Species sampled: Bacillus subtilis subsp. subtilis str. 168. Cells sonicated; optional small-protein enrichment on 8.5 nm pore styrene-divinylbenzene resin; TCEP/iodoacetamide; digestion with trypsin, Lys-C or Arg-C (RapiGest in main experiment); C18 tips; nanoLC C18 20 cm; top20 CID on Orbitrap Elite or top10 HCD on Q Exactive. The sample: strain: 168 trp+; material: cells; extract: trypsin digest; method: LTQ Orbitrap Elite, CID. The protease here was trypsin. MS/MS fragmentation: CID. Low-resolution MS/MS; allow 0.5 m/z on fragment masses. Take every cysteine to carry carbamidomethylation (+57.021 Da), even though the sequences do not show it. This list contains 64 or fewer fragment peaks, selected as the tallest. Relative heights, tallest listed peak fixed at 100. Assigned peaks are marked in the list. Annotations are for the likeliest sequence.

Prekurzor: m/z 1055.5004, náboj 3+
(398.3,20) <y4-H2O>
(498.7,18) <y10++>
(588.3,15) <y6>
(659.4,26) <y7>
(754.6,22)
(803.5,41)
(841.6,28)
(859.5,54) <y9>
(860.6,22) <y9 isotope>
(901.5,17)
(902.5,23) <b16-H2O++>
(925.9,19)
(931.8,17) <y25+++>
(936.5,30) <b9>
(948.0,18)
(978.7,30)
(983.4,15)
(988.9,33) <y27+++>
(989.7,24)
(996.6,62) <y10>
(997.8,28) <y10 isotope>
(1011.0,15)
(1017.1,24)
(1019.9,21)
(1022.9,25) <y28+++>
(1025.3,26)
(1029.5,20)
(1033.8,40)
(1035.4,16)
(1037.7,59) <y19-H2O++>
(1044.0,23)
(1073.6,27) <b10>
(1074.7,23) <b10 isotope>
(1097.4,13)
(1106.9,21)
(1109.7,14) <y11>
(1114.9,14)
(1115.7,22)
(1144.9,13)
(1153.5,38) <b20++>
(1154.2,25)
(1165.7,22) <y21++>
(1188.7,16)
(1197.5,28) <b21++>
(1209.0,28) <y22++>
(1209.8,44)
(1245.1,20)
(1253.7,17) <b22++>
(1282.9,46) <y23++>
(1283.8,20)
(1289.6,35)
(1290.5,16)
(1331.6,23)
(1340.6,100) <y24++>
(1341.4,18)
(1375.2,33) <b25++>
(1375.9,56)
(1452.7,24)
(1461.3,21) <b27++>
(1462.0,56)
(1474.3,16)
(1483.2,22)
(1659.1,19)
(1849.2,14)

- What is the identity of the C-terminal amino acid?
  Lysine [K].

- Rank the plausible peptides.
    VTGDIDFSTHPMLEDYSFLHSIAGDATPK	almost certain

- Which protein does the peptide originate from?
  Uncharacterized protein YxjG (yxjG, P42318), residues 118 to 146.

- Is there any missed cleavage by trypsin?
  None were missed.